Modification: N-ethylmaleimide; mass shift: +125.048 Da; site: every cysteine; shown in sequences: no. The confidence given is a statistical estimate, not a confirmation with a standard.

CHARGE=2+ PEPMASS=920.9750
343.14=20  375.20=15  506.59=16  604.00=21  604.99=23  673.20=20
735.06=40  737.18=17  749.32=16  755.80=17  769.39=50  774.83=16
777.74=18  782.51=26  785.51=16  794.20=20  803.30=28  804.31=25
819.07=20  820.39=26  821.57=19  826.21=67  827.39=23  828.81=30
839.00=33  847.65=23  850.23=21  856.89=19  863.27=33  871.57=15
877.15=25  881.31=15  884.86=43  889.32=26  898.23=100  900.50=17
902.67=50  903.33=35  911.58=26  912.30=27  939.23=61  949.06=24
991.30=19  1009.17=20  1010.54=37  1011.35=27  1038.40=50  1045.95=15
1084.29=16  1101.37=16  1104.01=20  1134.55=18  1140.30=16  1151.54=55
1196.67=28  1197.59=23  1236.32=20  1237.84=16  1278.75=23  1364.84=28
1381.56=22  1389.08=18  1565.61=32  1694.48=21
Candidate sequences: {"SPYENVIVLGHIQDEK": "99%"}
Monoisotopic mass: 1839.9367 Da
Mass error: -0.7 ppm
Explained intensity: 27%
Cleavages seen: 8 of 15
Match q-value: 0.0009
Observed mass: 1839.935 Da
Order not shown by the fragments: S1-P2, Y3-E4, N5-V6, H11-D14, E15-K16
Annotation:
- 769.39: y6
- 826.21: y7
- 939.23: y8
- 1038.40: y9
- 1151.54: y10
- 1364.84: y12
- 828.81: y14++
- 803.30: b7
- 1565.61: b14
- 1134.55: y10-NH3
- 673.20: b6-NH3
- 827.39: y7 M+1

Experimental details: Protein digestion was performed with trypsin. Spectra were recorded on Orbitrap Fusion Lumos using CID fragmentation. Fragment m/z values are accurate only to about 0.5.